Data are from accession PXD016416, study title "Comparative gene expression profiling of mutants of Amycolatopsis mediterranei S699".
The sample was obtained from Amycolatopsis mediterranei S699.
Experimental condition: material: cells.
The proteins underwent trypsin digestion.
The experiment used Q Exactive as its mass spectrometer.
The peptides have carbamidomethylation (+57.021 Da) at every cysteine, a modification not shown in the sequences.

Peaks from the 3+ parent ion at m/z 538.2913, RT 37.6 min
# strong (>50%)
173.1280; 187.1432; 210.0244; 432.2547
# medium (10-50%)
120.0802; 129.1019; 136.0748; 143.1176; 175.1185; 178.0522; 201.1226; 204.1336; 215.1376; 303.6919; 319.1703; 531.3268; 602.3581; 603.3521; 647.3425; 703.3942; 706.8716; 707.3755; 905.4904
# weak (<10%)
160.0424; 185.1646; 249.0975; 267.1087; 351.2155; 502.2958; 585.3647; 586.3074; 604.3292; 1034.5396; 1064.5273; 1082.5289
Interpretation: SLAGLHETTTAVISGR
Chance of being right: 0.99
Also possible: nothing close
PTMs: none; Formula: C68H117N21O24; Error: -3.7 ppm; Backbone bonds with an ion: 10 of 15; From protein: Trehalose-phosphatase/glycoside hydrolase (RAM_44495, A0A9R0UDW9); Location: 56-71; Taxon: Amycolatopsis mediterranei; Measured neutral mass: 1611.852 Da; Stretches of unproven order: S1-L2, A3-L5, S14-G15
Peak annotations:
175.1185 y1+
319.1703 y3+
432.2547 y4+
531.3268 y5+
602.3581 y6+
703.3942 y7+
905.4904 y9+
1034.5396 y10+
586.3074 y11++
706.8716 y14++
201.1226 b2+
1082.5289 b11+
1064.5273 b11-H2O+
173.1280 a2+
249.0975 HE-H2O internal
267.1087 HE internal
707.3755 y14++ iso1